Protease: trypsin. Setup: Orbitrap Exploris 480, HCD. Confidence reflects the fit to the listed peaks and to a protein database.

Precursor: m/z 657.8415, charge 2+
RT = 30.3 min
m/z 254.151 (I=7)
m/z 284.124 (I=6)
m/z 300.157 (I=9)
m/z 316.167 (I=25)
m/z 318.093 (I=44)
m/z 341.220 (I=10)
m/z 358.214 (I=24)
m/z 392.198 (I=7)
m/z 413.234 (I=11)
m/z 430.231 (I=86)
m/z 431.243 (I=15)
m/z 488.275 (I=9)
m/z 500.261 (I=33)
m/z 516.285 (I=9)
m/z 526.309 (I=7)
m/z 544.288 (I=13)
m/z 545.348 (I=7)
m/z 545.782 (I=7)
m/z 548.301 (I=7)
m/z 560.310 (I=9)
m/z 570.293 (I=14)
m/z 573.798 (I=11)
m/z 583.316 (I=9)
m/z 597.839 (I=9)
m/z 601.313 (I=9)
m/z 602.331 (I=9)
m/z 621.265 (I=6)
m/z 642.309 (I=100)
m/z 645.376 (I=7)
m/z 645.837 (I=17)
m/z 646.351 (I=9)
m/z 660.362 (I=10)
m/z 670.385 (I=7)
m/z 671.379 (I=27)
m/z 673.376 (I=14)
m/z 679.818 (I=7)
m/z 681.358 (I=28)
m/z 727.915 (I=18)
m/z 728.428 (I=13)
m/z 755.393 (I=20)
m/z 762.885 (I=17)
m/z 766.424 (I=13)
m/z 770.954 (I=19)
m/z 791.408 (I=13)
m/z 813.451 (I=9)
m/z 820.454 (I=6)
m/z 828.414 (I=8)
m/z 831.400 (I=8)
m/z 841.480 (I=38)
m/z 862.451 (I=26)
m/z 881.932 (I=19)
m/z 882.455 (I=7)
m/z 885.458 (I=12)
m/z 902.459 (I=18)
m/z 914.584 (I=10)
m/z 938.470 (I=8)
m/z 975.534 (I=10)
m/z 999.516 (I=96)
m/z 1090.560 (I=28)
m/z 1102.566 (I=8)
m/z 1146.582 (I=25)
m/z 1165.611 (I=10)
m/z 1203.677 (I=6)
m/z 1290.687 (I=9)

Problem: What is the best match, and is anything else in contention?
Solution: {"APFPFIPDPEGK": 0.99}

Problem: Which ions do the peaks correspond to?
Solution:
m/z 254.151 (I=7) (none)
m/z 284.124 (I=6) (internal PEG)
m/z 300.157 (I=9) (none)
m/z 316.167 (I=25) (b3)
m/z 318.093 (I=44) (none)
m/z 341.220 (I=10) (none)
m/z 358.214 (I=24) (internal PFI)
m/z 392.198 (I=7) (internal FPF)
m/z 413.234 (I=11) (none)
m/z 430.231 (I=86) (y4)
m/z 431.243 (I=15) (none)
m/z 488.275 (I=9) (none)
m/z 500.261 (I=33) (y9 2+)
m/z 516.285 (I=9) (none)
m/z 526.309 (I=7) (none)
m/z 544.288 (I=13) (none)
m/z 545.348 (I=7) (none)
m/z 545.782 (I=7) (none)
m/z 548.301 (I=7) (none)
m/z 560.310 (I=9) (none)
m/z 570.293 (I=14) (internal PFIPD)
m/z 573.798 (I=11) (y10 2+)
m/z 583.316 (I=9) (none)
m/z 597.839 (I=9) (none)
m/z 601.313 (I=9) (none)
m/z 602.331 (I=9) (internal PFPFI)
m/z 621.265 (I=6) (none)
m/z 642.309 (I=100) (y6)
m/z 645.376 (I=7) (a6)
m/z 645.837 (I=17) (none)
m/z 646.351 (I=9) (none)
m/z 660.362 (I=10) (none)
m/z 670.385 (I=7) (none)
m/z 671.379 (I=27) (none)
m/z 673.376 (I=14) (b6)
m/z 679.818 (I=7) (none)
m/z 681.358 (I=28) (none)
m/z 727.915 (I=18) (none)
m/z 728.428 (I=13) (none)
m/z 755.393 (I=20) (y7)
m/z 762.885 (I=17) (none)
m/z 766.424 (I=13) (none)
m/z 770.954 (I=19) (none)
m/z 791.408 (I=13) (none)
m/z 813.451 (I=9) (none)
m/z 820.454 (I=6) (none)
m/z 828.414 (I=8) (none)
m/z 831.400 (I=8) (none)
m/z 841.480 (I=38) (none)
m/z 862.451 (I=26) (none)
m/z 881.932 (I=19) (none)
m/z 882.455 (I=7) (none)
m/z 885.458 (I=12) (b8)
m/z 902.459 (I=18) (y8)
m/z 914.584 (I=10) (none)
m/z 938.470 (I=8) (none)
m/z 975.534 (I=10) (none)
m/z 999.516 (I=96) (y9)
m/z 1090.560 (I=28) (none)
m/z 1102.566 (I=8) (none)
m/z 1146.582 (I=25) (y10)
m/z 1165.611 (I=10) (none)
m/z 1203.677 (I=6) (none)
m/z 1290.687 (I=9) (none)
Probably co-isolated: SDDMYASIDLAMDKIER (3+, m/z 658.30): b3 318.093, y6 791.408, y7 862.451, y8 975.534, y9 1090.560